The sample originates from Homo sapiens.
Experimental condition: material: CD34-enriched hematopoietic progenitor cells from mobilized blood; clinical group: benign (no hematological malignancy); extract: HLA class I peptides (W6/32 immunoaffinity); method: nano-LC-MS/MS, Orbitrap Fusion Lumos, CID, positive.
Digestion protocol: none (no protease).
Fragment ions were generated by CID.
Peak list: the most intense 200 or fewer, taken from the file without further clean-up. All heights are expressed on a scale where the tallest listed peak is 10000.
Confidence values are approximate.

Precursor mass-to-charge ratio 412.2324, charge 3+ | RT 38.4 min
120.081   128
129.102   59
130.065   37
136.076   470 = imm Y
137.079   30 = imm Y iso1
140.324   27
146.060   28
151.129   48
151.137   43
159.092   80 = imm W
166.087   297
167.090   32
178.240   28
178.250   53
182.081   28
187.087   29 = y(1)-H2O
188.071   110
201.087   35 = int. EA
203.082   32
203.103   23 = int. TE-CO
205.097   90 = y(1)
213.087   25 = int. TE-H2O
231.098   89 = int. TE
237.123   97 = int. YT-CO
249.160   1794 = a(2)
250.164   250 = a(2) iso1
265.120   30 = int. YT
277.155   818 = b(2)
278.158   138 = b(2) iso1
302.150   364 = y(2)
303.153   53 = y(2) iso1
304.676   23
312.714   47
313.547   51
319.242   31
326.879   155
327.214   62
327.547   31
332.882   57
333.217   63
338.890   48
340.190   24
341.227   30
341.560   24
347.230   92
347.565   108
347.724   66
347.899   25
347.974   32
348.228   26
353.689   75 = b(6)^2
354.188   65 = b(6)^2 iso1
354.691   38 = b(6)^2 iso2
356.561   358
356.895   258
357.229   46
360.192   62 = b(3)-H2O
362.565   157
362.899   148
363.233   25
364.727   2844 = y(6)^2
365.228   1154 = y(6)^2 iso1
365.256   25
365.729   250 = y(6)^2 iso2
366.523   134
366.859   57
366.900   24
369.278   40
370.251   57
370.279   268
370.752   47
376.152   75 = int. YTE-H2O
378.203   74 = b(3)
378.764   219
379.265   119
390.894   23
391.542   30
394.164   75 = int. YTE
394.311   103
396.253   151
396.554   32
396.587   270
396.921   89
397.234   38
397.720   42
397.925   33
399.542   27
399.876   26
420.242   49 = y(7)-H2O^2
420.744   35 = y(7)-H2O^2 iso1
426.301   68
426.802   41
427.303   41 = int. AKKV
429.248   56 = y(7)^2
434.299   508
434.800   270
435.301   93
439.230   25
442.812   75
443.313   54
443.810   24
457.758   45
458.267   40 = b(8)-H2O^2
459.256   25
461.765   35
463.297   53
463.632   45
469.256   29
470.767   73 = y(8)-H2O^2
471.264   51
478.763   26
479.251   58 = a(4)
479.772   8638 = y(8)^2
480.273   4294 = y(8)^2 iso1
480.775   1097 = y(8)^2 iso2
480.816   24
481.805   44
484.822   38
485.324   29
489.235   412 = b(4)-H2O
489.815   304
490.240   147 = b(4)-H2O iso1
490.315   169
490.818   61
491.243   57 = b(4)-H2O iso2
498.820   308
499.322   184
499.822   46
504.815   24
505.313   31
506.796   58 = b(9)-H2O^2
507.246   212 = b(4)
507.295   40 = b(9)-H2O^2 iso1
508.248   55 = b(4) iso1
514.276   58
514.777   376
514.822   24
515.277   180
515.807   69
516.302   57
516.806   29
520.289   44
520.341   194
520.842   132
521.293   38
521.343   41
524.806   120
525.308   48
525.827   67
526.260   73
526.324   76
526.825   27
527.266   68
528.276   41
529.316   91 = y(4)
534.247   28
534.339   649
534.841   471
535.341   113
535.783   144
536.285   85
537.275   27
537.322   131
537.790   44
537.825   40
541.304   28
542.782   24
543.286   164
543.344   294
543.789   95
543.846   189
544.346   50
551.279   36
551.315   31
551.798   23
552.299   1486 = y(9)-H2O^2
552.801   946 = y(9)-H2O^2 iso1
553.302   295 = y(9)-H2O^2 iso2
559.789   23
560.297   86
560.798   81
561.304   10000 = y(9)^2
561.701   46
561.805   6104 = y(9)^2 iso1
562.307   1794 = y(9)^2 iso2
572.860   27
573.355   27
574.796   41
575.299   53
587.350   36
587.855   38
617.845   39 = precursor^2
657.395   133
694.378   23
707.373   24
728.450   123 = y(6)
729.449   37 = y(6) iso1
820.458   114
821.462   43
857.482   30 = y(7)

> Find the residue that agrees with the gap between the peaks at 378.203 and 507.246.
The two peaks differ by 129.043; this matches glutamate (E), residue mass 129.043.

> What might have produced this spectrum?
IYTEAKKVPW (very strong)

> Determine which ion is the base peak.
m/z 561.304 is labelled y(9)^2, which refers to the last 9 residues (YTEAKKVPW), charge 2+.

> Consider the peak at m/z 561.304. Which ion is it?
m/z 561.304 is assigned as y(9)^2, that is, the last 9 residues (YTEAKKVPW), charge 2+.

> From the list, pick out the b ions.
b2, b3, b4 and b6.